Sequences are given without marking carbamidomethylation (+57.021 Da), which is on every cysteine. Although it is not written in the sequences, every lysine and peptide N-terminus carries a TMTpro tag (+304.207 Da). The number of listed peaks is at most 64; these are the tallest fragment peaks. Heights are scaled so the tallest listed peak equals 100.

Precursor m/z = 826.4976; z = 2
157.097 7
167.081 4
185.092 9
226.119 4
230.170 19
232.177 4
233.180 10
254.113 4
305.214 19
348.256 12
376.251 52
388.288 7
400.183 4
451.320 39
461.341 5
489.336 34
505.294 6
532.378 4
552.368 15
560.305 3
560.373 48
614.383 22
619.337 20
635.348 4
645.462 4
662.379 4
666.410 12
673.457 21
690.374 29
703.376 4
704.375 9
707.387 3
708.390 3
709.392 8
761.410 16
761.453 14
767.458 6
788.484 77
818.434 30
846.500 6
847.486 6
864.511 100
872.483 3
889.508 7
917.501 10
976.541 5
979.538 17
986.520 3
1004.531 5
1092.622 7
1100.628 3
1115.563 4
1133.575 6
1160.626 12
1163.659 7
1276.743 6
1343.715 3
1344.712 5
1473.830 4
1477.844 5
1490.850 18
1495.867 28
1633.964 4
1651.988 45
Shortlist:
1. ALAIDPTNTK, 99%
Chemical formula: C61[13C]14H128N14[15N]4O22
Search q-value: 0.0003
From protein: Peptidyl-prolyl cis-trans isomerase D (PPID, A0A9F2R5I7)
Protein positions: 299-308
Organism: Python bivittatus
Fragment matches: 864.511 [y5], 788.484 [b5], 376.251 [b1], 560.373 [b3], 1651.988 [p], 451.320 [y1], 489.336 [b2], 673.457 [b4], 305.214 [tag ion], 979.538 [y6], 552.368 [y2], 666.410 [y3], 348.256 [a1], 1163.659 [y8], 1092.622 [y7], 847.486 [y5-NH3], 1276.743 [y9], 846.500 [y5-H2O], 767.458 [y4], 461.341 [a2], 532.378 [a3], 645.462 [a4], 1100.628 [b8]

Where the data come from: Sample from Python bivittatus. Experimental condition: material: heart ventricle tissue; mixed: pooled feeding timepoints (TMT multiplex). The enzyme used for digestion was trypsin. Acquisition was done on Q Exactive HF-X. Multiply charged fragments may be listed at their singly charged m/z, since the data were charge-deconvoluted.